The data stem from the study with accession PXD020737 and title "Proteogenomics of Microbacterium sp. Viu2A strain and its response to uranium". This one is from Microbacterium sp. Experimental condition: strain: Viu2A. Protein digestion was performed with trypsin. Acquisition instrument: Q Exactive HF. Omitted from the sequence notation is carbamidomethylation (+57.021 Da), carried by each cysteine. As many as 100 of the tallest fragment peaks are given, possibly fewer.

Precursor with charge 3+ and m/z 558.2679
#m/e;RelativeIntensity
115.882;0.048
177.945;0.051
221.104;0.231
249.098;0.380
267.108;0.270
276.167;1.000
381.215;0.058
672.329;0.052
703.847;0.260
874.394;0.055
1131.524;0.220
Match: EHGTVSDADTIRDTR (0.60); or other (0.40)
Neutral mass: 1671.782 Da
Interpreted peaks:
249.10 b2-18
267.11 b2
276.17 y2
381.22 y6^2+
703.85 y13^2+
1131.52 y10-18